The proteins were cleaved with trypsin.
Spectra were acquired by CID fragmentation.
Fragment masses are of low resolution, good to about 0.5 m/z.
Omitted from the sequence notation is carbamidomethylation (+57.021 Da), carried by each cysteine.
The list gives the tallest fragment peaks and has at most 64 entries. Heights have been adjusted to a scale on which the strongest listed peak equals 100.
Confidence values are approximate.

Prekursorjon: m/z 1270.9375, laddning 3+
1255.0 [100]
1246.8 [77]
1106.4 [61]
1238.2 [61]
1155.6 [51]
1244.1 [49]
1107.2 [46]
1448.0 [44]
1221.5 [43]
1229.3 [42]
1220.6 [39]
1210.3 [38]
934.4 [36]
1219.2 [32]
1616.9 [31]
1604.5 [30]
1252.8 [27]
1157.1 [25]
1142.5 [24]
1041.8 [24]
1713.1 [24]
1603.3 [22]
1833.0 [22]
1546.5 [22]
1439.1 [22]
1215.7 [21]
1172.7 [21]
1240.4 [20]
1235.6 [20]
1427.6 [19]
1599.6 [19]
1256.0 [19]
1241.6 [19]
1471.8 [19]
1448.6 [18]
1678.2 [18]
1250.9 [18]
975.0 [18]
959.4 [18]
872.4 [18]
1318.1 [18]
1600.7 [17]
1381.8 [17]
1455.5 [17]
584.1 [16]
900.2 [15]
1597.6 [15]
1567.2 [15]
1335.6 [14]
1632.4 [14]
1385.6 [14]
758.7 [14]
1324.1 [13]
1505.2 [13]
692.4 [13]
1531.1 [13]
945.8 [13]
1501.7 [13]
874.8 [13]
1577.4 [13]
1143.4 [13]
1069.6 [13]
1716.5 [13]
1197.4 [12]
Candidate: VSAEAETDNPQSELKPGIDLLGPVDELFFDMYDR (prob. 90%)
Intensity explained: 29% | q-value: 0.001 | Specificity: one end was not made by the enzyme
Assignments: 584.1 is y4, 1235.6 is y9, 1546.5 is y12, 1716.5 is y14, 1335.6 is y23^2+, 1448.0 is y25^2+, 1505.2 is y26^2+, 1713.1 is y30^2+, 1238.2 is y33^3+, 1142.5 is b11, 1229.3 is b12, 1599.6 is b15, 934.4 is b18^2+, 900.2 is b9-NH3, 1172.7 is b23-H2O^2+, 1106.4 is y8 or y19^2+, 1143.4 is b11 iso1, 1600.7 is b15 iso1